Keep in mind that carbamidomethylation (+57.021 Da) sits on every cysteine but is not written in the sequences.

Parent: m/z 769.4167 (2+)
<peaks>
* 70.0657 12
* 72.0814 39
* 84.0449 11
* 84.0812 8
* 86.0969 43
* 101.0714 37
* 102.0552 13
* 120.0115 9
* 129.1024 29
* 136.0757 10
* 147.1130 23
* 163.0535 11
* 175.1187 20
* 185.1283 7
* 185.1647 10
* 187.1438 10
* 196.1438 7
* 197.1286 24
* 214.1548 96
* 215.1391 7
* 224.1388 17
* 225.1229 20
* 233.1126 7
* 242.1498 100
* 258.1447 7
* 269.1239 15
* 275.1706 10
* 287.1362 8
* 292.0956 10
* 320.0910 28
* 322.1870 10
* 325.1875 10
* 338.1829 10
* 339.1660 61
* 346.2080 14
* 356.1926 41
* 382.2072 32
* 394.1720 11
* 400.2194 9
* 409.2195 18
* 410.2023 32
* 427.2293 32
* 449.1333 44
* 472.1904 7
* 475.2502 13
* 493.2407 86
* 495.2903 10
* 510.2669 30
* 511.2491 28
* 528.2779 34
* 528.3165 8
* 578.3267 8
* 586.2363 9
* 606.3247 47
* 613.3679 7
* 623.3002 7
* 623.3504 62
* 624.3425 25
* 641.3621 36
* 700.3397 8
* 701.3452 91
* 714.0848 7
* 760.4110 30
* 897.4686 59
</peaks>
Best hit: QLNATLPVPEEAQK
Match probability: 0.99
Modified residues: none
Formula: C67H112N18O23
Calculated mass: 1536.8148 Da
Precursor mass error: +2.6 ppm
Cleavages seen: 10 of 13
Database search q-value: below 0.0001
Taxon: Cryptococcus neoformans
Observed mass: 1536.819 Da
Residues whose order the peaks leave open: Q1-L2, P7-V8, P9-E10
Ion assignments: 70.0657 -> Imm-P, 72.0814 -> Imm-V, 84.0449 -> Imm-E-H2O, 84.0812 -> Imm-K-NH3, 86.0969 -> Imm-L/I, 101.0714 -> a(1), 102.0552 -> Imm-E, 129.1024 -> y(1)-H2O, 147.1130 -> y(1), 187.1438 -> int. TL-CO, 197.1286 -> int. PV, 214.1548 -> a(2), 215.1391 -> int. TL, 224.1388 -> b(2)-H2O, 225.1229 -> b(2)-NH3, 242.1498 -> b(2), 258.1447 -> y(2)-NH3, 269.1239 -> int. NAT-H2O, 275.1706 -> y(2), 287.1362 -> int. NAT, 338.1829 -> b(3)-H2O, 339.1660 -> b(3)-NH3, 346.2080 -> y(3), 356.1926 -> b(3), 400.2194 -> int. LNAT, 409.2195 -> b(4)-H2O, 410.2023 -> b(4)-NH3, 427.2293 -> b(4), 475.2502 -> y(4), 510.2669 -> b(5)-H2O, 511.2491 -> b(5)-NH3, 528.2779 -> b(5), 613.3679 -> a(6), 623.3002 -> int. PVPEEA, 623.3504 -> b(6)-H2O, 641.3621 -> b(6), 701.3452 -> y(6), 760.4110 -> precursor-H2O++, 897.4686 -> y(8)

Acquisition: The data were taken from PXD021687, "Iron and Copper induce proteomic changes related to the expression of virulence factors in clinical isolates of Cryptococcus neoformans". In terms of species, the sample is from Cryptococcus neoformans VNI. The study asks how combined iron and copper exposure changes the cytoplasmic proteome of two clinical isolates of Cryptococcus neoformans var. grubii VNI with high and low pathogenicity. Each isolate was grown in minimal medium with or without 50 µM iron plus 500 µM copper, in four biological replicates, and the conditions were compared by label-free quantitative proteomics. Conditions of this sample: strain: clinical isolate 2807 (VNI); material: cytoplasmic protein extract of yeast cells; medium: minimal medium. The digestion used trypsin. Which instrument? Q Exactive HF.